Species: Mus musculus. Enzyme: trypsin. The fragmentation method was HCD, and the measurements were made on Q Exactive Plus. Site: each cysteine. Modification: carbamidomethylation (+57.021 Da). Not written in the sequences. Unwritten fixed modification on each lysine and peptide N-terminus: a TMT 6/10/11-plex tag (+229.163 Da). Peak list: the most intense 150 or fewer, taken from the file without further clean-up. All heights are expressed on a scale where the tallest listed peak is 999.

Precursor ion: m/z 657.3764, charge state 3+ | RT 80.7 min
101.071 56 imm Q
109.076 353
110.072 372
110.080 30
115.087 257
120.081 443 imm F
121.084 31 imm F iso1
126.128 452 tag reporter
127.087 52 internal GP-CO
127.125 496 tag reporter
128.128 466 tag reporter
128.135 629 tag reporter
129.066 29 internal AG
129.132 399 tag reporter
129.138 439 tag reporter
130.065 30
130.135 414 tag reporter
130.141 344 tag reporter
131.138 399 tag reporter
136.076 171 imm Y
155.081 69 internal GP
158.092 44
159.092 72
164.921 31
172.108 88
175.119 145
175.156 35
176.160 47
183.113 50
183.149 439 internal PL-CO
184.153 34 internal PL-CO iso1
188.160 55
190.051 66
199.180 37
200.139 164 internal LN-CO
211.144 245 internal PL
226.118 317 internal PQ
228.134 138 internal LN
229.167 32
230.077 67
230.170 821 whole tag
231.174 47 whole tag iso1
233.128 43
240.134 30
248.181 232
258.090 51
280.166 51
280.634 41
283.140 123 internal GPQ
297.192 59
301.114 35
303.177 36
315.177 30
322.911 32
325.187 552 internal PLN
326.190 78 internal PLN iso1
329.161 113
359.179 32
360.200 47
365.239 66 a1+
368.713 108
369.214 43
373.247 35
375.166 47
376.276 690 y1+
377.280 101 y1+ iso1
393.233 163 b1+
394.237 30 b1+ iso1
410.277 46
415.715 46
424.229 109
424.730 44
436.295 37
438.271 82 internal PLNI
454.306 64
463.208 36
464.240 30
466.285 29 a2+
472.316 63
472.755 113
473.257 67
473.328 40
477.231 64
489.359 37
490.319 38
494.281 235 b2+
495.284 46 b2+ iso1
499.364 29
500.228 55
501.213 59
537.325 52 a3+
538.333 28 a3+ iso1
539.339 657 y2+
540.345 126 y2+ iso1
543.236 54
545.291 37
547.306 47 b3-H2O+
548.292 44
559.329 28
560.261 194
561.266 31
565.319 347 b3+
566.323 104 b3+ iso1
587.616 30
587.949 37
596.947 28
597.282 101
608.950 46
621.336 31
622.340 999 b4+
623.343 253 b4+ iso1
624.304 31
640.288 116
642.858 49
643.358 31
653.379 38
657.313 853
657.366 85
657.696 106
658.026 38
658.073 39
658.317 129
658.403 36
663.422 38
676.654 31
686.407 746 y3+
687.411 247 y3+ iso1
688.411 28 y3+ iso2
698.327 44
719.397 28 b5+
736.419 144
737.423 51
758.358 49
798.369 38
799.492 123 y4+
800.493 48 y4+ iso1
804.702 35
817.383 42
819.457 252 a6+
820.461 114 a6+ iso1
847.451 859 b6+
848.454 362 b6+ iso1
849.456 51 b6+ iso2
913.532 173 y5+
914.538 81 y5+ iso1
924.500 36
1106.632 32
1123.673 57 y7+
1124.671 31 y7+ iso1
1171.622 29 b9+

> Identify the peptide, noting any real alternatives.
YTAGPQPLNIFYK (firm)

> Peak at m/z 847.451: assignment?
The peak at m/z 847.451 is the ion b6+, which here means the first 6 residues (YTAGPQ), charge 1+.

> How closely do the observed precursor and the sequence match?
Since the calculated m/z is 657.3766, the error works out to -0.3 ppm.

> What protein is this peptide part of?
Acetyl-coenzyme A transporter 1 (Slc33a1, Q99J27), residues 367 to 379.